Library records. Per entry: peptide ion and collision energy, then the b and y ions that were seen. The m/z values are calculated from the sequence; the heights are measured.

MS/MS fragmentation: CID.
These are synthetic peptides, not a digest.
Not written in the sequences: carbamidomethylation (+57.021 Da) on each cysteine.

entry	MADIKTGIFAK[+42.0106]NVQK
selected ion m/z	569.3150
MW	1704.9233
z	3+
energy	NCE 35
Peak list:
m/z 203.085 intensidad 9 "b2"
m/z 275.171 intensidad 2 "y2"
m/z 318.112 intensidad 4 "b3"
m/z 329.698 intensidad 1 "y5^2+"
m/z 330.673 intensidad 1 "b6^2+"
m/z 359.184 intensidad 2 "b7^2+"
m/z 365.216 intensidad 7 "y6^2+"
m/z 374.240 intensidad 3 "y3"
m/z 415.726 intensidad 4 "b8^2+"
m/z 431.196 intensidad 5 "b4"
m/z 438.751 intensidad 22 "y7^2+"
m/z 488.283 intensidad 9 "y4"
m/z 489.260 intensidad 7 "b9^2+"
m/z 495.293 intensidad 5 "y8^2+"
m/z 523.803 intensidad 2 "y9^2+"
m/z 524.778 intensidad 9 "b10^2+"
m/z 559.291 intensidad 16 "b5"
m/z 609.831 intensidad 5 "b11^2+"
m/z 638.375 intensidad 12 "y11^2+"
m/z 658.388 intensidad 23 "y5"
m/z 660.339 intensidad 5 "b6"
m/z 666.853 intensidad 10 "b12^2+"
m/z 694.917 intensidad 14 "y12^2+"
m/z 716.387 intensidad 18 "b13^2+"
m/z 717.360 intensidad 3 "b7"
m/z 729.425 intensidad 30 "y6"
m/z 752.430 intensidad 100 "y13^2+"
m/z 780.416 intensidad 52 "b14^2+"
m/z 787.949 intensidad 56 "y14^2+"
m/z 830.444 intensidad 18 "b8"
m/z 876.494 intensidad 9 "y7"
m/z 977.512 intensidad 4 "b9"
m/z 1048.550 intensidad 2 "b10"
m/z 1431.766 intensidad 2 "b13"

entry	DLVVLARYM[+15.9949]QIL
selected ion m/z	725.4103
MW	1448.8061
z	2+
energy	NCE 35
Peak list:
m/z 245.186 intensidad 2 "y2"
m/z 328.187 intensidad 4 "b3"
m/z 373.245 intensidad 2 "y3"
m/z 427.255 intensidad 4 "b4"
m/z 455.744 intensidad 2 "y7^2+"
m/z 512.286 intensidad 1 "y8^2+"
m/z 520.280 intensidad 3 "y4"
m/z 539.292 intensidad 2 "b9^2+"
m/z 540.339 intensidad 5 "b5"
m/z 603.321 intensidad 53 "b10^2+"
m/z 611.376 intensidad 7 "b6"
m/z 659.863 intensidad 100 "b11^2+"
m/z 667.897 intensidad 2 "y11^2+"
m/z 683.343 intensidad 5 "y5"
m/z 767.477 intensidad 8 "b7"
m/z 839.444 intensidad 5 "y6"
m/z 910.482 intensidad 9 "y7"
m/z 930.541 intensidad 6 "b8"
m/z 1023.566 intensidad 5 "y8"
m/z 1077.576 intensidad 10 "b9"
m/z 1122.634 intensidad 3 "y9"
m/z 1205.635 intensidad 13 "b10"

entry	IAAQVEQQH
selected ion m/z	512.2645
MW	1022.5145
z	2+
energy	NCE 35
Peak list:
m/z 156.077 intensidad 4 "y1"
m/z 185.128 intensidad 35 "b2"
m/z 256.166 intensidad 16 "b3"
m/z 271.122 intensidad 8 "y4^2+"
m/z 284.135 intensidad 7 "y2"
m/z 384.224 intensidad 31 "b4"
m/z 412.194 intensidad 32 "y3"
m/z 420.204 intensidad 93 "y7^2+"
m/z 455.723 intensidad 26 "y8^2+"
m/z 483.293 intensidad 43 "b5"
m/z 541.237 intensidad 100 "y4"
m/z 612.335 intensidad 21 "b6"
m/z 640.305 intensidad 99 "y5"
m/z 740.394 intensidad 7 "b7"
m/z 768.363 intensidad 31 "y6"
m/z 839.401 intensidad 74 "y7"
m/z 868.452 intensidad 7 "b8"
m/z 910.438 intensidad 14 "y8"

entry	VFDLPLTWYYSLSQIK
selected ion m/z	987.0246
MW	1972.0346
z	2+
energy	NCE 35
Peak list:
m/z 362.171 intensidad 20 "b3"
m/z 388.255 intensidad 6 "y3"
m/z 475.287 intensidad 27 "y4"
m/z 572.308 intensidad 3 "b5"
m/z 588.372 intensidad 7 "y5"
m/z 675.404 intensidad 19 "y6"
m/z 685.392 intensidad 4 "b6"
m/z 701.374 intensidad 2 "y11^2+"
m/z 786.440 intensidad 8 "b7"
m/z 806.443 intensidad 11 "y13^2+"
m/z 838.467 intensidad 25 "y7"
m/z 863.956 intensidad 3 "y14^2+"
m/z 937.490 intensidad 2 "y15^2+"
m/z 972.519 intensidad 13 "b8"
m/z 1001.530 intensidad 41 "y8"
m/z 1135.582 intensidad 10 "b9"
m/z 1187.609 intensidad 40 "y9"
m/z 1288.657 intensidad 24 "y10"
m/z 1298.646 intensidad 9 "b10"
m/z 1385.678 intensidad 5 "b11"
m/z 1401.741 intensidad 5 "y11"
m/z 1498.794 intensidad 100 "y12"
m/z 1585.794 intensidad 7 "b13"
m/z 1611.878 intensidad 2 "y13"
m/z 1713.852 intensidad 3 "b14"
m/z 1726.905 intensidad 3 "y14"
m/z 1826.936 intensidad 3 "b15"

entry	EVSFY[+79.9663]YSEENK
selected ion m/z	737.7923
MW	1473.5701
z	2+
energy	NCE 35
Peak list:
m/z 229.118 intensidad 1 "b2"
m/z 261.156 intensidad 3 "y2"
m/z 316.150 intensidad 1 "b3"
m/z 390.198 intensidad 5 "y3"
m/z 519.241 intensidad 12 "y4"
m/z 580.221 intensidad 26 "y8^2+"
m/z 606.273 intensidad 26 "y5"
m/z 623.737 intensidad 100 "y9^2+"
m/z 673.271 intensidad 2 "y10^2+"
m/z 706.248 intensidad 9 "b5"
m/z 769.336 intensidad 49 "y6"
m/z 869.312 intensidad 4 "b6"
m/z 956.344 intensidad 6 "b7"
m/z 1012.366 intensidad 47 "y7"
m/z 1085.386 intensidad 2 "b8"
m/z 1159.434 intensidad 13 "y8"
m/z 1214.429 intensidad 3 "b9"
m/z 1246.466 intensidad 31 "y9"
m/z 1328.472 intensidad 2 "b10"

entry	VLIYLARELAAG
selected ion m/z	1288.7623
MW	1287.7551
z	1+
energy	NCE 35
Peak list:
m/z 489.307 intensidad 11 "b4"
m/z 602.391 intensidad 6 "b5"
m/z 616.341 intensidad 13 "y6"
m/z 673.428 intensidad 9 "b6"
m/z 687.378 intensidad 11 "y7"
m/z 800.462 intensidad 18 "y8"
m/z 829.529 intensidad 51 "b7"
m/z 958.572 intensidad 41 "b8"
m/z 963.526 intensidad 10 "y9"
m/z 1071.656 intensidad 23 "b9"
m/z 1076.610 intensidad 10 "y10"
m/z 1142.693 intensidad 49 "b10"
m/z 1189.694 intensidad 2 "y11"
m/z 1213.730 intensidad 100 "b11"

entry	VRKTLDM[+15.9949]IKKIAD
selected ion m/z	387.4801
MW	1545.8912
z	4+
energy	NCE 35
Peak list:
m/z 128.762 intensidad 8 "b3^3+"
m/z 134.045 intensidad 8 "y1"
m/z 192.640 intensidad 8 "b3^2+"
m/z 205.082 intensidad 4 "y2"
m/z 243.163 intensidad 10 "b4^2+"
m/z 256.177 intensidad 39 "b2"
m/z 287.682 intensidad 2 "y5^2+"
m/z 299.705 intensidad 4 "b5^2+"
m/z 325.188 intensidad 2 "b8^3+"
m/z 344.224 intensidad 4 "y6^2+"
m/z 354.867 intensidad 27 "y9^3+"
m/z 357.219 intensidad 18 "b6^2+"
m/z 367.886 intensidad 90 "b9^3+"
m/z 410.585 intensidad 6 "b10^3+"
m/z 417.741 intensidad 27 "y7^2+"
m/z 430.737 intensidad 4 "b7^2+"
m/z 431.248 intensidad 4 "y11^3+"
m/z 446.261 intensidad 10 "y4"
m/z 448.279 intensidad 6 "b11^3+"
m/z 471.959 intensidad 86 "b12^3+"
m/z 475.255 intensidad 71 "y8^2+"
m/z 483.282 intensidad 10 "y12^3+"
m/z 487.279 intensidad 4 "b8^2+"
m/z 531.797 intensidad 100 "y9^2+"
m/z 551.326 intensidad 4 "b9^2+"
m/z 574.356 intensidad 10 "y5"
m/z 582.321 intensidad 14 "y10^2+"

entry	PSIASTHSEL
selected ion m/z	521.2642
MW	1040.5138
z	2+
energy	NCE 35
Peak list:
m/z 185.092 intensidad 12 "b2"
m/z 261.145 intensidad 13 "y2"
m/z 298.176 intensidad 11 "b3"
m/z 337.161 intensidad 1 "y6^2+"
m/z 348.177 intensidad 11 "y3"
m/z 369.213 intensidad 8 "b4"
m/z 372.680 intensidad 4 "y7^2+"
m/z 391.196 intensidad 13 "b8^2+"
m/z 429.222 intensidad 5 "y8^2+"
m/z 456.245 intensidad 100 "b5"
m/z 472.738 intensidad 5 "y9^2+"
m/z 485.235 intensidad 16 "y4"
m/z 557.293 intensidad 1 "b6"
m/z 586.283 intensidad 5 "y5"
m/z 673.315 intensidad 21 "y6"
m/z 694.352 intensidad 8 "b7"
m/z 744.352 intensidad 35 "y7"
m/z 781.384 intensidad 4 "b8"
m/z 857.436 intensidad 13 "y8"
m/z 910.427 intensidad 11 "b9"
m/z 944.468 intensidad 12 "y9"